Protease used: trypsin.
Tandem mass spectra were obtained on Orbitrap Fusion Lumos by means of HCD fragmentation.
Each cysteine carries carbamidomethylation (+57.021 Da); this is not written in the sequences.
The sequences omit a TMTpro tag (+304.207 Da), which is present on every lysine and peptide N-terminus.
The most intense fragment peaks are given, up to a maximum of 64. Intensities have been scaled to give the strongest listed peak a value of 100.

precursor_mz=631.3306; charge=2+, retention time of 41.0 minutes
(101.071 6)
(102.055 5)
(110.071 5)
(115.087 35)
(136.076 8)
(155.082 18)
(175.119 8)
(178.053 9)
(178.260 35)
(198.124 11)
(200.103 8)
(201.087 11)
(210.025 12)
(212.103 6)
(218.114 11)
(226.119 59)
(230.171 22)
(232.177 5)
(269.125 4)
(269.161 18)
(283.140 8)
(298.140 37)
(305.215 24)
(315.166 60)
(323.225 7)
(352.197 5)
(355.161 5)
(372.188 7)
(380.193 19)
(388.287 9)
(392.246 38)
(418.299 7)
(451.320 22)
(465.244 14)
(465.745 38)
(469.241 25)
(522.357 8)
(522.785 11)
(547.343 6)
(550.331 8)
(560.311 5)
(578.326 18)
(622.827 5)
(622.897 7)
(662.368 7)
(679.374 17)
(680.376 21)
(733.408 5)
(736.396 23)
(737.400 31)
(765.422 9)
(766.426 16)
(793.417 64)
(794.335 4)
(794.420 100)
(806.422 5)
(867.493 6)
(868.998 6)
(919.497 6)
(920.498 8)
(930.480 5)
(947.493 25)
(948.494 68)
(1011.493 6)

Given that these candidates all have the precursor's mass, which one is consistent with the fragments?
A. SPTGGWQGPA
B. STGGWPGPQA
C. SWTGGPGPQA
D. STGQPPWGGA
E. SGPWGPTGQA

Selected: C, SWTGGPGPQA.

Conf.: near certain, 99%
Annotation: 101.071 is immonium Q, 200.103 is y2-H2O, 201.087 is y2-NH3, 212.103 is int. GGP, 218.114 is y2, 269.125 is int. GGPG, 283.140 is int. GPQ, 298.140 is y3-NH3, 305.215 is tag ion, 315.166 is y3, 355.161 is y4-NH3, 372.188 is y4, 380.193 is int. PGPQ, 392.246 is b1, 469.241 is y5, 550.331 is a2, 560.311 is b2-H2O, 578.326 is b2, 679.374 is b3, 736.396 is b4, 765.422 is a5, 793.417 is b5, 919.497 is a7, 947.493 is b7